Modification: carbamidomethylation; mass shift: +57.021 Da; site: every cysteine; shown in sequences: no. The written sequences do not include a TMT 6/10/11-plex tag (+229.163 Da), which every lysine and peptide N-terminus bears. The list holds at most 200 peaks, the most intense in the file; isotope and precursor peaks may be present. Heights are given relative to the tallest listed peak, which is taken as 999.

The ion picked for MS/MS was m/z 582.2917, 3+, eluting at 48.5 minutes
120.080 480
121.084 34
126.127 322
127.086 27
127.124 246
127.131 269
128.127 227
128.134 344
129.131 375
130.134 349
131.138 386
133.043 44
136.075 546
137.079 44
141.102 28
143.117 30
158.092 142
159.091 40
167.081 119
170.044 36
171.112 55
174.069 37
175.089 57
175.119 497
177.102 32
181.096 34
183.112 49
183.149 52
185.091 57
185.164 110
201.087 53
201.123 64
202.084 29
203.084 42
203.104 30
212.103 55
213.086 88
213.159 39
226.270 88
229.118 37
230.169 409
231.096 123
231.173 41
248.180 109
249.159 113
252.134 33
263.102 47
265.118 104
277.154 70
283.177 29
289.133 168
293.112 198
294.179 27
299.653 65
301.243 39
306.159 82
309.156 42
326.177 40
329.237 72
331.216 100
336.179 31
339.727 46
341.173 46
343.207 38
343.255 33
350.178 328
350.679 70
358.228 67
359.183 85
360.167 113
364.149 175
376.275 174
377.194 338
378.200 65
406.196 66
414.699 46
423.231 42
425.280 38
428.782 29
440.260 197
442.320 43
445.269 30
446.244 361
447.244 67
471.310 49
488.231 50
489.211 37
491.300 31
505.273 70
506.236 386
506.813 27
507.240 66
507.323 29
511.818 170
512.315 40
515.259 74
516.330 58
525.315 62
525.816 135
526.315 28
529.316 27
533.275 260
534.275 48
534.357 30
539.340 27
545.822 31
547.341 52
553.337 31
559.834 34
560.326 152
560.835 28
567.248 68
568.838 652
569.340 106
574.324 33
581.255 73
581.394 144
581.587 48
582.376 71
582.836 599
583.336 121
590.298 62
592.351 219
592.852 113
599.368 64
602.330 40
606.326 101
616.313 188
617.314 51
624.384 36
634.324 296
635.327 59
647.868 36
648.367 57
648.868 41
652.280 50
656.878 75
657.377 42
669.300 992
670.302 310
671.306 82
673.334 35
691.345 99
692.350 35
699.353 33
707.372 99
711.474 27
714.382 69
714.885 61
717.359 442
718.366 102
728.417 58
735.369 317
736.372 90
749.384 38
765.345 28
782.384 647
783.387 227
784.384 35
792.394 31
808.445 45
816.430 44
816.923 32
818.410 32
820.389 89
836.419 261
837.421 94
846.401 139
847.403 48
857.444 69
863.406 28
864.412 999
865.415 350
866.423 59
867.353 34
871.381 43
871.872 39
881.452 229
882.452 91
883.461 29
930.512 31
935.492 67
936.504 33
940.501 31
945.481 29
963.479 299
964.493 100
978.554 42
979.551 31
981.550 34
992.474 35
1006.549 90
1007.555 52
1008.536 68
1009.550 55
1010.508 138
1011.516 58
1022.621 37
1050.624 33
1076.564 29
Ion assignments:
175.119	y1 +R
306.159	y2 +M
377.194	y3 +A
506.236	y4 +E
669.300	y5 +Y
782.384	y6 +I
881.452	y7 +V
331.216	b1 +T
446.244	b2 +D
533.275	b3 +S
634.324	b4 +T
735.369	b5 +T
864.412	b6 +E
963.479	b7 +V
1076.564	b8 +I
158.092	y1-NH3
289.133	y2-NH3
359.183	y3-H2O
360.167	y3-NH3
488.231	y4-H2O
489.211	y4-NH3
652.280	y5-NH3
515.259	b3-H2O
616.313	b4-H2O
717.359	b5-H2O
846.401	b6-H2O
606.326	a4
707.372	a5
836.419	a6
935.492	a7
175.089	int(AM-CO)
185.164	int(VI-CO)
201.087	int(EA)
201.123	int(EV-CO)
203.084	int(AM)
213.086	int(TE-H2O)
213.159	int(VI)
229.118	int(EV)
231.096	int(TE)
249.159	int(IY-CO)
265.118	int(YE-CO)
277.154	int(IY)
293.112	int(YE)
364.149	int(YEA)
406.196	int(IYE)
136.075	Imm-Y
230.169	tag ion
126.127	reporter
127.124	reporter
127.131	reporter
128.127	reporter
128.134	reporter
129.131	reporter
130.134	reporter
131.138	reporter
137.079	Imm-Y iso1
231.173	tag ion iso1
378.200	y3 iso1
447.244	b2 iso1
507.240	y4 iso1
534.275	b3 iso1
617.314	b4-H2O iso1
635.327	b4 iso1
670.302	y5 iso1
671.306	y5 iso2
718.366	b5-H2O iso1
736.372	b5 iso1
783.387	y6 iso1
784.384	y6 iso2
837.421	a6 iso1
847.403	b6-H2O iso1
865.415	b6 iso1
866.423	b6 iso2
882.452	y7 iso1
883.461	y7 iso2
Interpretation: TDSTTEVIYEAMR
How sure: high, 99%
Chemical formula: C71[13C]4H122N17[15N]O27S
Precursor error: -1.1 ppm
Cleavages seen: 12 of 12
Source protein: DCC-interacting protein 13-beta (APPL2, Q8NEU8)
Location: 506-518
Organism: Homo sapiens
Order not shown by the fragments: none

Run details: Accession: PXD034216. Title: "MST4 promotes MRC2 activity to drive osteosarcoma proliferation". organism=Homo sapiens. Experimental condition: strain: SaOS-2; material: osteosarcoma cells; tmt mix: MST4 overexpression and empty vector control, three replicates each. The proteins were cleaved with trypsin. The fragmentation method was HCD, and the measurements were made on Orbitrap Fusion.